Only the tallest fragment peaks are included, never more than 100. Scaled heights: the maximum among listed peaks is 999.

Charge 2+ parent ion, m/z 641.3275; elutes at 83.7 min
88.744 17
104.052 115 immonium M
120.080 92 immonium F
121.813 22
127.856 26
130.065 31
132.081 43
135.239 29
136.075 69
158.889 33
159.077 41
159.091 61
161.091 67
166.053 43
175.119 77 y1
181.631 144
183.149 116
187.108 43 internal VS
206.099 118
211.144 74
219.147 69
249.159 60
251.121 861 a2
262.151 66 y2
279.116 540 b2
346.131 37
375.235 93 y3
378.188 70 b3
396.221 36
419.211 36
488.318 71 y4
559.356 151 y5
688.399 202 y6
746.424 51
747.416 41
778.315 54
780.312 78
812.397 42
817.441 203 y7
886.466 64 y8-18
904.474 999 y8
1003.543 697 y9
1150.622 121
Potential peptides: {"MFVSEEALLSR": "almost certain, 99%"}
Theoretical neutral mass: 1280.6435 Da | From protein: Alanine-tRNA ligase (At2g45060, Q94AZ5) | Taxon: Arabidopsis thaliana | Order taken from the database: M1-F2

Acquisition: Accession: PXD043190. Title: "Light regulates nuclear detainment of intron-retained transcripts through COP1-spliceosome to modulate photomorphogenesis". The biological material was derived from Arabidopsis thaliana. The sample: genotype: DCS2 overexpression (YFP tag); treatment: immunoprecipitation bait DCS2 (YFP tag). Peptides were produced with trypsin as the protease. Spectra were acquired by HCD fragmentation; the instrument was Orbitrap Fusion.